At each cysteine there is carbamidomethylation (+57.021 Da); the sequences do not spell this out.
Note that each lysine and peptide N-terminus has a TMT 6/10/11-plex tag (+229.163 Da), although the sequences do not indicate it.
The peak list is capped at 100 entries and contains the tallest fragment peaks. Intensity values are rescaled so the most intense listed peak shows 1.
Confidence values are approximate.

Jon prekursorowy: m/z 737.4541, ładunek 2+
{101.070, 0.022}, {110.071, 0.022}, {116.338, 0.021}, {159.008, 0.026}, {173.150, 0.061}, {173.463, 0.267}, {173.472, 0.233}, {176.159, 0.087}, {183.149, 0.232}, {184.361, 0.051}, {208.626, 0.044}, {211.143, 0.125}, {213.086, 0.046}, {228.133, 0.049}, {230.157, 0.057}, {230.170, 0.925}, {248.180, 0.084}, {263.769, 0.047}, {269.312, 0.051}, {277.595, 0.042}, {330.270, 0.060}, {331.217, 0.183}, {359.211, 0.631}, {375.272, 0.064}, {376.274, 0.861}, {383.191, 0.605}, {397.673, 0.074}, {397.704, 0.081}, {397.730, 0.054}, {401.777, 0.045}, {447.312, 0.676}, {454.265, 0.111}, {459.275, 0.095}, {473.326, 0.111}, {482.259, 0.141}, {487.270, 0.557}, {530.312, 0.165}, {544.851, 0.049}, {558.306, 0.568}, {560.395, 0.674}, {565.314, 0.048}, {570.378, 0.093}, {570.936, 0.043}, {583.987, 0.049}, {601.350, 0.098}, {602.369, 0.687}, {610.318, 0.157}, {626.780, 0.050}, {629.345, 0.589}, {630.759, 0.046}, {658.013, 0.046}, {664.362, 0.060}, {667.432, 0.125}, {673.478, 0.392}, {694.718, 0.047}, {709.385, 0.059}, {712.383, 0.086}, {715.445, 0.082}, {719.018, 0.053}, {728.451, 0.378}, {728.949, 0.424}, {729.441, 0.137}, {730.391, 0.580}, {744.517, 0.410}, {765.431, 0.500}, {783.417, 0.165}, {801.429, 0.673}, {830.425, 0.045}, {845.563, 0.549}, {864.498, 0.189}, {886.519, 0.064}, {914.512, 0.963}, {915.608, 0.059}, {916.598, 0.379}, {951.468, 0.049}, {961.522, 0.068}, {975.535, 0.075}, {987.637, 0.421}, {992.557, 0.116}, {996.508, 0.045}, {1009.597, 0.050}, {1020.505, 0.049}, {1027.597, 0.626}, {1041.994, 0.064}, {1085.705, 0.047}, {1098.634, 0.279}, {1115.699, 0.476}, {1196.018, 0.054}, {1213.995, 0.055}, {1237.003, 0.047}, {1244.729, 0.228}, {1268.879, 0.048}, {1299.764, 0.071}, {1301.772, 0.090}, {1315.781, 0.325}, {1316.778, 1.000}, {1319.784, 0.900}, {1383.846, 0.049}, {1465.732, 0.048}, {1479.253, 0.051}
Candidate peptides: {"EQAATAILAK": 0.99}
Elemental formula: C60[13C]8H118N14[15N]2O19 | Monoisotopic mass: 1472.8968 Da | Precursor error: -2.2 ppm | Matched intensity: 59% | Bond coverage: 9 of 9 | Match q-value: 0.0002 | Protein: Homoaconitase, mitochondrial (CTHT_0069590, G0SHD0) | Residues: 675-684 | Precursor neutral mass: 1472.894 Da | Order taken from the database: none
Annotated peaks:
imm(Q)	101.070
tag ion	230.170
a1+	331.217
b1+	359.211
y1+	376.274
y2+	447.312
a2+	459.275
b2+	487.270
a3+	530.312
b3+	558.306
y3+	560.395
a4+	601.350
b4+	629.345
y4+	673.478
b5-H2O+	712.383
precursor-H2O++	728.451
precursor-H2O++ 13C	728.949
b5+	730.391
y5+	744.517
b6-H2O+	783.417
b6+	801.429
y6+	845.563
a7+	886.519
b7+	914.512
y7+	916.598
y8+	987.637
b8+	1027.597
b9+	1098.634
y9+	1115.699

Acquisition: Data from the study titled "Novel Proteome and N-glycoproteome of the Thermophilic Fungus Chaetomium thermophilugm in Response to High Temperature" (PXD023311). Organism of origin: Thermochaetoides thermophila. Conditions of this sample: strain: CGMCC 3.17990; material: mycelium; medium: CCM medium; time: 3 days growth; temperature: 30, 50 and 55 °C mixed in one TMT set; fraction: 9. The proteins had been digested by trypsin. Measured on Q Exactive Plus (HCD).